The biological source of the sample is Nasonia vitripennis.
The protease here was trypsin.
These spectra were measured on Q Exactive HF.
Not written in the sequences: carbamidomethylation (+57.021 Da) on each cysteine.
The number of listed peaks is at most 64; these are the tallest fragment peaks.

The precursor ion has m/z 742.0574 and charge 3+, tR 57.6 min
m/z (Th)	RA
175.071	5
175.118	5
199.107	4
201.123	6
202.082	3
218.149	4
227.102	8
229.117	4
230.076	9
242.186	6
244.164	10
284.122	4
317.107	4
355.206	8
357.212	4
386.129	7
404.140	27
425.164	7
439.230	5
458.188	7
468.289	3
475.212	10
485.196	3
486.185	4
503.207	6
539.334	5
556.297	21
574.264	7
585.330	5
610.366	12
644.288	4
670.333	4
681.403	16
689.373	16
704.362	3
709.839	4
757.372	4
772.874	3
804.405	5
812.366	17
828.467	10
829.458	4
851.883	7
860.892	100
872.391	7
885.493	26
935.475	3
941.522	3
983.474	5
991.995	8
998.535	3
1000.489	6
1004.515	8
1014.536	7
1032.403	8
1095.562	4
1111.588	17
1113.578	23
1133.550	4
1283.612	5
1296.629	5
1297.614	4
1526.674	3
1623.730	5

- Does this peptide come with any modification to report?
  None.

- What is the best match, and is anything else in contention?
  1) LKDIDKDIGDPEGFAAALHAK, high

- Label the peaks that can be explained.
  y2 = 218.15, y3 = 355.21, y4 = 468.29, y5 = 539.33, y6 = 610.37, y7 = 681.40, y8 = 828.47, y9 = 885.49, y10 = 1014.54, y11 = 1111.59, y11²⁺ = 556.30, y19²⁺ = 992.00, y20³⁺ = 704.36, b2 = 242.19, b3 = 357.21, b5 = 585.33, b8 = 941.52, b9 = 998.54, b10 = 1113.58, b12²⁺ = 670.33, b18²⁺ = 935.48, y2-NH3 = 201.12, y19-NH3²⁺ = 983.47, b10-H2O = 1095.56, PEG internal = 284.12
Another precursor seems to contribute: SSNDVPPDDYESLDHIYTR (3+), giving b2 = 175.07, y1 = 175.12, b4 = 404.14, y3 = 439.23, b5 = 503.21, y5 = 689.37, y8 = 1004.52, y9 = 1133.55, y12 = 1526.67, y13 = 1623.73